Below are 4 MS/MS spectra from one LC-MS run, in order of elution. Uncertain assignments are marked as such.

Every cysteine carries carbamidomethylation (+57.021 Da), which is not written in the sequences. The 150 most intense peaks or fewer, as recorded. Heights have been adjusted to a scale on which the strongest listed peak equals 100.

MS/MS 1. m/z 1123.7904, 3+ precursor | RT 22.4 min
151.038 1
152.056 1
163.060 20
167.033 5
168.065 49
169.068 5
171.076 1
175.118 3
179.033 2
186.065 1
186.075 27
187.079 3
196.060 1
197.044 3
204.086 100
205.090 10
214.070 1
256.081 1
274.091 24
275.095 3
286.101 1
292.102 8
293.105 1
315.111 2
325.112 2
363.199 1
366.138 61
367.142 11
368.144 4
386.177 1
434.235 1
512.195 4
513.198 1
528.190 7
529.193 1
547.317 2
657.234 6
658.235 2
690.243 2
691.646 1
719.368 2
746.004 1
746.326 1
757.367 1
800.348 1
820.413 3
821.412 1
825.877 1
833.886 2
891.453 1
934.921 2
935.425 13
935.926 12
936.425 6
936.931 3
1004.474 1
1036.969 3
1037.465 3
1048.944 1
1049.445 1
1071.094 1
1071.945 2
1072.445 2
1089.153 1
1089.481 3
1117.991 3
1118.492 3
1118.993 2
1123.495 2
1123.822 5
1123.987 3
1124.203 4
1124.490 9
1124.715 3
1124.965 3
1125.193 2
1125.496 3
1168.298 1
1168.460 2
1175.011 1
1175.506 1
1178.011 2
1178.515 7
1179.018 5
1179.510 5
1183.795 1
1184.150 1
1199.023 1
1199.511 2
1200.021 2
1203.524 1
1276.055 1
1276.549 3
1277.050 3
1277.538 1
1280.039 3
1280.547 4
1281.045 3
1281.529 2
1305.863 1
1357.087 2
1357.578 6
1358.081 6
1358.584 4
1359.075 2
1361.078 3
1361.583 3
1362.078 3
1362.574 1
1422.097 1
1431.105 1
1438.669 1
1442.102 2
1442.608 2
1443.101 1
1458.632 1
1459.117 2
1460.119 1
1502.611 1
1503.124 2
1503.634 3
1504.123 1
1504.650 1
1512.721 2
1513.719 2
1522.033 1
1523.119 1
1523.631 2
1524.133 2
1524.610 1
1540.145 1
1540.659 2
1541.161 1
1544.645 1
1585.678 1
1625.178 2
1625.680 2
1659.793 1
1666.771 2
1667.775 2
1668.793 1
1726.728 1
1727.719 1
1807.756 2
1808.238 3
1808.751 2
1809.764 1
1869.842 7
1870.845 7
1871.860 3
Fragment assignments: 204.086 is oxonium HexNAc, 366.138 is oxonium HexHexNAc, 168.065 is oxonium HexNAc-2H2O, 186.075 is oxonium HexNAc-H2O, 935.425 is Y1++, 935.926 is Y1++ iso1, 367.142 is oxonium HexHexNAc iso1, 205.090 is oxonium HexNAc iso1, 1869.842 is Y1+, 1870.845 is Y1+ iso1, 528.190 is oxonium Hex2HexNAc, 936.425 is Y1++ iso2, 169.068 is oxonium HexNAc-2H2O iso1, 1280.547 is Y5++ iso1, 368.144 is oxonium HexHexNAc iso2, 1871.860 is Y1+ iso2, 1280.039 is Y5++, 1118.492 is Y3++ iso1, 187.079 is oxonium HexNAc-H2O iso1, 1037.465 is Y2++ iso1, 1281.045 is Y5++ iso2, 1036.969 is Y2++, 936.931 is Y1++ iso3, 175.118 is y1+, 820.413 is y8+, 1117.991 is Y3++, 1666.771 is Y0+, 1667.775 is Y0+ iso1, 719.368 is y7+, 547.317 is y5+, 833.886 is Y0++, 1118.993 is Y3++ iso2, 315.111 is b3-H2O+, 529.193 is oxonium Hex2HexNAc iso1, 891.453 is y9+, 434.235 is y4+, 821.412 is y8+ iso1, 1199.023 is Y4++, 363.199 is y3+, 691.646 is Y2+++
Assignment: CATVTENATGDLATSR carrying about 1703 Da of N-glycan of unsettled composition
Conf.: high

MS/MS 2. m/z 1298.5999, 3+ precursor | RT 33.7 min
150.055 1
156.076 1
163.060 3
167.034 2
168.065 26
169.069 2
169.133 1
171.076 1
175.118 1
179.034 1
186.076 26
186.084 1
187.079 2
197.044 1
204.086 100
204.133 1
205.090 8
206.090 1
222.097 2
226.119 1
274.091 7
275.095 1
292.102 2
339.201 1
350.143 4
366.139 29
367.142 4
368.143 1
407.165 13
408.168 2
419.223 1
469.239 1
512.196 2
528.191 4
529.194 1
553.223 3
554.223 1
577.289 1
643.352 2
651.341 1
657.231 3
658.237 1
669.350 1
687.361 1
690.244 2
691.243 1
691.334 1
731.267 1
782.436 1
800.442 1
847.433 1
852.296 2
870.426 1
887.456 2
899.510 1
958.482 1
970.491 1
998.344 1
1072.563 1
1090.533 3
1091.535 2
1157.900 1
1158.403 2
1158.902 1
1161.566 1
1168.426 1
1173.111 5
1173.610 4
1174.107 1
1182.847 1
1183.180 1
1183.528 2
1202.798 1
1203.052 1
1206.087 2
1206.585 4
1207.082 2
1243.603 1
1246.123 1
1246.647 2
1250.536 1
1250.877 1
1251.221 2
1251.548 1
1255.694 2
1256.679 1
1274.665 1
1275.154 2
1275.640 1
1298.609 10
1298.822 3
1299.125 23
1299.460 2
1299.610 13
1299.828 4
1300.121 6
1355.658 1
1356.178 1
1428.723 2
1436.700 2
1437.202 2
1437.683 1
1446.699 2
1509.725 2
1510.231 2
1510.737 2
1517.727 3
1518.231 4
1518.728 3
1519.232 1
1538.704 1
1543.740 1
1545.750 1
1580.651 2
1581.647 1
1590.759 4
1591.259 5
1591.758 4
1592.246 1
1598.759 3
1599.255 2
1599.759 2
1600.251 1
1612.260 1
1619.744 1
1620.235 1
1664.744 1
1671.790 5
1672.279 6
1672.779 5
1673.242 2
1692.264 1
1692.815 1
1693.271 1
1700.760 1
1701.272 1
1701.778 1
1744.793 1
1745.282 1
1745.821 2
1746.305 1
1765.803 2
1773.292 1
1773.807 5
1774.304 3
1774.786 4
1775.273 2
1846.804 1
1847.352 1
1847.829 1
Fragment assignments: -
Assignment: no peptide assigned

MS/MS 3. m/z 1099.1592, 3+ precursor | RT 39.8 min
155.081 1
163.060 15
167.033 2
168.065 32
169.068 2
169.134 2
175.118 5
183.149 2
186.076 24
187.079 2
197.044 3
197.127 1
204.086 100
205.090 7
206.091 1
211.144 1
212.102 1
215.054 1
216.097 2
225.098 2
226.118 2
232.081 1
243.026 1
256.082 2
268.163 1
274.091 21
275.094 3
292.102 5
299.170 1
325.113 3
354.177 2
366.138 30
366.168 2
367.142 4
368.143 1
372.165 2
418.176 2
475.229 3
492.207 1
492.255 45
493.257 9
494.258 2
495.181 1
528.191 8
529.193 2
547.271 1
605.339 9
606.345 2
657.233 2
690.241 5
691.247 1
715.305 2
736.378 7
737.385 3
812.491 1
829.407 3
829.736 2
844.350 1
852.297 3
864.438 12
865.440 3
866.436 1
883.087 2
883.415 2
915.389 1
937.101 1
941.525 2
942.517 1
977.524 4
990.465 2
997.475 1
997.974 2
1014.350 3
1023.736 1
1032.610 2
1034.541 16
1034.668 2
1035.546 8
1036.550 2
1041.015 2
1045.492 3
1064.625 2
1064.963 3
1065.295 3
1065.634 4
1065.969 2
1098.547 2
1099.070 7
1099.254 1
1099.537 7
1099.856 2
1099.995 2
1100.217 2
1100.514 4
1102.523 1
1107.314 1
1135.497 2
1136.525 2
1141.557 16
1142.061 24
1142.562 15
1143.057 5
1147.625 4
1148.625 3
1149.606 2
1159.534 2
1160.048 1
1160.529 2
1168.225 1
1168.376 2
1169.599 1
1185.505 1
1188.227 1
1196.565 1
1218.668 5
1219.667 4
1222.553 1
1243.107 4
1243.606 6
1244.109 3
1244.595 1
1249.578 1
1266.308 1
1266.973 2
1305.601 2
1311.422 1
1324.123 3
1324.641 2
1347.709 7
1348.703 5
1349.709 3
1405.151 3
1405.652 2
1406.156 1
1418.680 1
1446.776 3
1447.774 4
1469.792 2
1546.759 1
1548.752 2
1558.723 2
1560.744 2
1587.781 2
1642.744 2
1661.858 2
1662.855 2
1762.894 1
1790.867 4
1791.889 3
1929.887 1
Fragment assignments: 204.086 is oxonium HexNAc, 492.255 is y4+, 168.065 is oxonium HexNAc-2H2O, 366.138 is oxonium HexHexNAc, 186.076 is oxonium HexNAc-H2O, 1142.061 is Y1++ iso1, 1034.541 is y9+, 1141.557 is Y1++, 1142.562 is Y1++ iso2, 864.438 is y7+, 493.257 is y4+ iso1, 605.339 is y5+, 528.191 is oxonium Hex2HexNAc, 1035.546 is y9+ iso1, 1347.709 is y12+, 205.090 is oxonium HexNAc iso1, 736.378 is y6+, 1243.606 is Y2++ iso1, 1348.703 is y12+ iso1, 175.118 is y1+, 1143.057 is Y1++ iso3, 1218.668 is y11+, 1147.625 is y10+, 1447.774 is y13+ iso1, 977.524 is y8+, 1219.667 is y11+ iso1, 1243.107 is Y2++, 367.142 is oxonium HexHexNAc iso1, 1045.492 is b10+, 737.385 is y6+ iso1, 1446.776 is y13+, 1148.625 is y10+ iso1, 865.440 is y7+ iso1, 1349.709 is y12+ iso2, 1405.151 is Y4++, 1244.109 is Y2++ iso2, 475.229 is y4-NH3+, 1324.123 is Y3++, 418.176 is b4+, 1036.550 is y9+ iso2, 1587.781 is b15+, 169.068 is oxonium HexNAc-2H2O iso1, 529.193 is oxonium Hex2HexNAc iso1, 715.305 is b7-NH3+, 1405.652 is Y4++ iso1, 606.345 is y5+ iso1, 883.415 is Y3+++ iso1, 183.149 is LP-CO internal, 1661.858 is y15+, 883.087 is Y3+++, 1662.855 is y15+ iso1, 187.079 is oxonium HexNAc-H2O iso1, 216.097 is NT internal, 494.258 is y4+ iso2, 1406.156 is Y4++ iso2, 866.436 is y7+ iso2, 915.389 is b9-NH3+, 1102.523 is b11+, 1762.894 is y16+, 299.170 is GIQ internal, 155.081 is PG internal, 211.144 is LP internal, 937.101 is Y4+++, 844.350 is b8-NH3+, 268.163 is LPG internal, 368.143 is oxonium HexHexNAc iso2, 206.091 is oxonium HexNAc iso2
Assignment: AMNTSQVEALGIQMLPGYR, glycosylated (about 1216 Da of glycan, composition uncertain)
Conf.: high

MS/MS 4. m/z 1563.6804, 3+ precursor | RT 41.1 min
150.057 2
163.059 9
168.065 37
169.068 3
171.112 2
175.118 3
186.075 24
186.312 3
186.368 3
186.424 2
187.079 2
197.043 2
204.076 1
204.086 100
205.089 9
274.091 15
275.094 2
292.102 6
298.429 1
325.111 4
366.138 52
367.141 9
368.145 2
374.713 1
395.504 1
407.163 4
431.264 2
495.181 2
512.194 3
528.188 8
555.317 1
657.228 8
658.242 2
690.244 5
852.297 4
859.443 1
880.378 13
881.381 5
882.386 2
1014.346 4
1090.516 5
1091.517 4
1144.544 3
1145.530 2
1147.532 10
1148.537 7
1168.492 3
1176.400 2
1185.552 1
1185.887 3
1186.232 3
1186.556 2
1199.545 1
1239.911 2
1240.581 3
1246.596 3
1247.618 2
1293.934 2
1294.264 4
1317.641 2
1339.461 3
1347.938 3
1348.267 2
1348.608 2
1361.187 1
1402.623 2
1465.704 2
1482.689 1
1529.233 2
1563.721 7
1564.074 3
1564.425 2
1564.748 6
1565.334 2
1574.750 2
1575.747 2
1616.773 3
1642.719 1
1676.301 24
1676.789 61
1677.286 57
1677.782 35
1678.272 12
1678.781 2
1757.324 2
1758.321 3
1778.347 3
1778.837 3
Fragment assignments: 204.086 is oxonium HexNAc, 1676.789 is y15-H2O+, 366.138 is oxonium HexHexNAc, 168.065 is oxonium HexNAc-2H2O, 1677.782 is y15-H2O+ iso1, 186.075 is oxonium HexNAc-H2O, 1676.301 is Y1++, 880.378 is y7+, 1147.532 is y10+, 367.141 is oxonium HexHexNAc iso1, 205.089 is oxonium HexNAc iso1, 528.188 is oxonium Hex2HexNAc, 1148.537 is y10+ iso1, 881.381 is y7+ iso1, 1090.516 is y9+, 1091.517 is y9+ iso1, 1186.232 is Y2+++ iso2, 1246.596 is y11+, 1185.887 is Y2+++ iso1, 169.068 is oxonium HexNAc-2H2O iso1, 1144.544 is b10+, 175.118 is y1+, 171.112 is b2+, 1186.556 is Y2+++ iso3, 1574.750 is Y0++, 431.264 is b4+, 1317.641 is y12+, 882.386 is y7+ iso2, 1678.781 is y15-H2O+ iso2, 368.145 is oxonium HexHexNAc iso2, 1185.552 is Y2+++
Assignment: AVIFFGDQEHPNVTEFAVGPLPGPCYMR carrying about 1541 Da of N-glycan of unsettled composition
Conf.: high

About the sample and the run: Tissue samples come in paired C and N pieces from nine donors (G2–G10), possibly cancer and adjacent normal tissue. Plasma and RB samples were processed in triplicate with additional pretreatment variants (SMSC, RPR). The proteins had been digested by trypsin. Peptide fragmentation: HCD.